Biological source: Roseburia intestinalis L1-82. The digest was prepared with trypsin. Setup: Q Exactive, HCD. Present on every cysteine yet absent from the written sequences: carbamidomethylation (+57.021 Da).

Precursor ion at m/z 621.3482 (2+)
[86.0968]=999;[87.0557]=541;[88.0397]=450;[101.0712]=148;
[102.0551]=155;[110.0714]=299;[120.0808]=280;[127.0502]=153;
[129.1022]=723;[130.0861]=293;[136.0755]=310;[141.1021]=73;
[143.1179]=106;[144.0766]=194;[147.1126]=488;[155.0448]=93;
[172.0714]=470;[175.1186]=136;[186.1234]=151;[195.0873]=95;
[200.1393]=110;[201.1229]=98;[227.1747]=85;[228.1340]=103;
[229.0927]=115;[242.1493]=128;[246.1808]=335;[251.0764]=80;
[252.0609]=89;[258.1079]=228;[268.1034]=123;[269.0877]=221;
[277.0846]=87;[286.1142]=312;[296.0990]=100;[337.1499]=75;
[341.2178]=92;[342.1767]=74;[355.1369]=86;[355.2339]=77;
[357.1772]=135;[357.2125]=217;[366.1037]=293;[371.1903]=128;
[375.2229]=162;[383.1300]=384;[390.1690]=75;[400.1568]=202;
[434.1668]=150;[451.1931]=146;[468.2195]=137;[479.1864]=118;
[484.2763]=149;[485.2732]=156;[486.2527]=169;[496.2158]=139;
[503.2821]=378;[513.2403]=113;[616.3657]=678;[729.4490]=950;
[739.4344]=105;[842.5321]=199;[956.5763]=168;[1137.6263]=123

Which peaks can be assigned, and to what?
y1 +K 147.11
y2 +V 246.18
y3 +E 375.22
y4 +Q 503.28
y5 +I 616.37
y6 +L 729.45
y7 +I 842.53
y8 +N 956.58
b2 +NG 172.07
b3 +N 286.11
b4 +N 400.16
b5 +I 513.24
y1-H2O 129.10
y1-NH3 130.09
y3-H2O 357.21
y4-H2O 485.27
y4-NH3 486.25
b2-NH3 155.04
b3-H2O 268.10
b3-NH3 269.09
b4-NH3 383.13
b5-NH3 496.22
a1 87.06
a2 144.08
int NI-CO 200.14
int IL 227.17
int NI 228.13
int NN 229.09
int IQ 242.15
int QE 258.11
int NIL 341.22
int NNI 342.18
int LIQ 355.23
int QEV 357.18
int IQE 371.19
int LIQE 484.28
L/I immonium 86.10
Q immonium 101.07
E immonium 102.06

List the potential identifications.
NGNNILIQEVK
Match probability: 99%

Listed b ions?
b2, b3, b4 and b5.

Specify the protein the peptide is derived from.
EDD domain protein, DegV family (ROSINTL182_06269, C7G8P3), residues 218 to 228; it is shared, with other genes numbering 1.

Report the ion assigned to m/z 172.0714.
m/z 172.0714 corresponds to b2, i.e. the first 2 residues (NG), charge 1+.

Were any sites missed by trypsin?
No, none.